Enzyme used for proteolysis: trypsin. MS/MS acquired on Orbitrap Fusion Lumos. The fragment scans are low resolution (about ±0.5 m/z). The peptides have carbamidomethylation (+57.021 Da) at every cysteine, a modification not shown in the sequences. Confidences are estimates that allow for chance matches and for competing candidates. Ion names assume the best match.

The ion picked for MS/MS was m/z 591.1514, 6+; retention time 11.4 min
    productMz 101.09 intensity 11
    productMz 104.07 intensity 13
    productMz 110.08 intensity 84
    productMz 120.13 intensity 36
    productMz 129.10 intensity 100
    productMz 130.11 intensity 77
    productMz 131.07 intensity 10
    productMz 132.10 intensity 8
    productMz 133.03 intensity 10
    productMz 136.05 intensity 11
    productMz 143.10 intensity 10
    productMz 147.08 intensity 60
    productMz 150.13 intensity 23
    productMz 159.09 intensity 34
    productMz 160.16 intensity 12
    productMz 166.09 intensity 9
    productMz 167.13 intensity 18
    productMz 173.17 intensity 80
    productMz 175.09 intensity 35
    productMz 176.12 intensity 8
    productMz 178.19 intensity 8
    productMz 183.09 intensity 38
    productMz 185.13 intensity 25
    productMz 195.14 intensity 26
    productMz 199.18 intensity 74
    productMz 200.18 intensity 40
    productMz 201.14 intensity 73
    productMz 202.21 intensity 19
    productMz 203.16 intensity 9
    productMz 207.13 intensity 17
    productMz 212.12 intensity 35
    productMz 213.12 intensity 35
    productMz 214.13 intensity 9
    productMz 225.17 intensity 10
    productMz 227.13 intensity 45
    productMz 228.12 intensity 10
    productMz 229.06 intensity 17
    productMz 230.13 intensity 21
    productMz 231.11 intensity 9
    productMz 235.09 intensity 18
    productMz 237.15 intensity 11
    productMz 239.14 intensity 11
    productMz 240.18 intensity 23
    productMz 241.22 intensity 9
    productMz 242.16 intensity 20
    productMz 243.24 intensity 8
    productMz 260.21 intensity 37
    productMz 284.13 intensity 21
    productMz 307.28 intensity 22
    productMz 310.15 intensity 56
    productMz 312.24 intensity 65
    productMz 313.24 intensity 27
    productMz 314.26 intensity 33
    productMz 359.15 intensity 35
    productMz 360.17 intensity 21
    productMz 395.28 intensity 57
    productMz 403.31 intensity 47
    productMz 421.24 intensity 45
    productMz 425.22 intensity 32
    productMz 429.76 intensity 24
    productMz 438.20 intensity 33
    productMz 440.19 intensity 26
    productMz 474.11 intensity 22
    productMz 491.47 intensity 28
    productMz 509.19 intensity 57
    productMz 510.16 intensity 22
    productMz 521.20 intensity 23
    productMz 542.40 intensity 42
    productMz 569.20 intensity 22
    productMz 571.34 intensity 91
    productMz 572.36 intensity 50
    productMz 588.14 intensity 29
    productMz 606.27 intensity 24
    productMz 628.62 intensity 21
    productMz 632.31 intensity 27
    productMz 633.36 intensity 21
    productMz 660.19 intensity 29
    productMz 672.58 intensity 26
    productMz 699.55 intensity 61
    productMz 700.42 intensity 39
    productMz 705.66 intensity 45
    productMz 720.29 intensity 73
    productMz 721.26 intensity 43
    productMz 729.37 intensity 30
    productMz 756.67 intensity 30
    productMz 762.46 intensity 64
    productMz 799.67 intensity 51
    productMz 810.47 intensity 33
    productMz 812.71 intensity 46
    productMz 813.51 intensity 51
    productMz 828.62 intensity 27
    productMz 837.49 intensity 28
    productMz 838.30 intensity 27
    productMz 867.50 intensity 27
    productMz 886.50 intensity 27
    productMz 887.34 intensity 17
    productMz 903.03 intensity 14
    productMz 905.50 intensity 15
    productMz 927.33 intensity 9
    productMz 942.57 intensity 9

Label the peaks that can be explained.
y(1) +K at 147.08, y(2) +I at 260.21, y(3) +V at 359.15, y(5) +PD at 571.34, b(5) at 509.19, b(6) +P at 606.27, b(7) +N at 720.29, y(2)-H2O at 242.16, b(3)-H2O at 239.14, y(6) or y(12)^2+ at 699.55, imm. H at 110.08, b(5) isotope at 510.16, b(7) isotope at 721.26

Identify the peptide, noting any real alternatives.
AQGHDPNLSLLLGIHSQHPETQLDLQKPDVIK
Chance of being right: 99%
Could also be: -

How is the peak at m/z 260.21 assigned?
What appears at m/z 260.21 is y(2), namely the last 2 residues (IK), charge 1+.